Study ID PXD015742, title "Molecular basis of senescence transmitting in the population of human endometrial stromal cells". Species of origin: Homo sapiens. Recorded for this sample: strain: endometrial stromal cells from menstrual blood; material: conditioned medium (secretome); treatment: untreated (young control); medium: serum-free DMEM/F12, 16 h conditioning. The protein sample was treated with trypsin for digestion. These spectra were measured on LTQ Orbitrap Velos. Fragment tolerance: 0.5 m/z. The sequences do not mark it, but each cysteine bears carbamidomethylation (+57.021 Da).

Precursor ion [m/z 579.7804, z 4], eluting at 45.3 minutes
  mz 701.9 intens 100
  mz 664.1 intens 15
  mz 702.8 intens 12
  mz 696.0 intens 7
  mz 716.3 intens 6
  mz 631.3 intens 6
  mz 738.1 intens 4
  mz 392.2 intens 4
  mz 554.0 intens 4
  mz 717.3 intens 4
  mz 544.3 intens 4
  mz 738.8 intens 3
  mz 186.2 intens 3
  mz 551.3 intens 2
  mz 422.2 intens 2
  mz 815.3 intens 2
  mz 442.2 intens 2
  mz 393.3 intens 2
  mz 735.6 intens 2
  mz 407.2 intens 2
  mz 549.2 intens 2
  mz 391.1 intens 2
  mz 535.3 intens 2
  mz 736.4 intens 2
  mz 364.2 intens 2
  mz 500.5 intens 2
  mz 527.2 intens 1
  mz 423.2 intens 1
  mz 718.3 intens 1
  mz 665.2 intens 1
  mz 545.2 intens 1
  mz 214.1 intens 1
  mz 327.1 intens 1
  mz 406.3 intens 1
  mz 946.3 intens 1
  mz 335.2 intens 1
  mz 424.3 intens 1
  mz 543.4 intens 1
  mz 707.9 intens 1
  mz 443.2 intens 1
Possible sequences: {"DLEAAGAERSPCPEAAAPPPGPR": "about even, 60%"}
Measured neutral mass: 2315.092 Da
Peak assignments: {"701.9": "y14 2+", "815.3": "y9-H2O"}